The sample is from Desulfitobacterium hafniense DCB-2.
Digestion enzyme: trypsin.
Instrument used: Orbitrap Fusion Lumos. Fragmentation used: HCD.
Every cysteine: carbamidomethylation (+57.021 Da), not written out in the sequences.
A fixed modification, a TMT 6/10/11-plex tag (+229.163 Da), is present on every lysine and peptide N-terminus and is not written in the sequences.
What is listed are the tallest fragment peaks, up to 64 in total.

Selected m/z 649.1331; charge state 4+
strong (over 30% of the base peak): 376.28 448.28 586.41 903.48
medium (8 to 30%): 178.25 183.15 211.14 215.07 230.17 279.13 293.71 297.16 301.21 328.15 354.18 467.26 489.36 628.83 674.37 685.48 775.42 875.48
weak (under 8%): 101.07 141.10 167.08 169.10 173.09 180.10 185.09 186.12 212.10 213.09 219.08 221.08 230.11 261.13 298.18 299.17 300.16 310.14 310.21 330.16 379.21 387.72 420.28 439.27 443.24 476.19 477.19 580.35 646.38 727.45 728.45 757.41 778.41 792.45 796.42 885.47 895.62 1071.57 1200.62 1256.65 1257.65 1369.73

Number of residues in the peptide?
The peptide is 20 residues long.

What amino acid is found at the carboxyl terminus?
Residue: lysine (K).

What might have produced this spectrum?
AFPETQPAQGLIESPIVPIK (confidence 0.99)

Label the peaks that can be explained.
imm Q 101.07
int PA-CO 141.10
int SP-H2O 167.08
int PA 169.10
int PI-CO 183.15
int SP 185.09
int PI 211.14
int TQ-H2O 212.10
int TQ 230.11
whole tag 230.17
y3++ 293.71
int QPA 297.16
int SPI 298.18
int QGL 299.17
b1 301.21
int PET-H2O 310.14
int PIV 310.21
int PET 328.15
int PAQG 354.18
y1 376.28
a2 420.28
b2 448.28
int PAQGL 467.26
y2 489.36
int PAQGLI 580.35
y3 586.41
a4 646.38
b4 674.37
y4 685.48
b5-H2O 757.41
b5 775.42
a6 875.48
b6-H2O 885.47
y6 895.62
b6 903.48
b8 1071.57
b10 1256.65
b10 isotope 1257.65
b11 1369.73

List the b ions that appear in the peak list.
b1, b2, b4, b5, b6, b8, b10 and b11.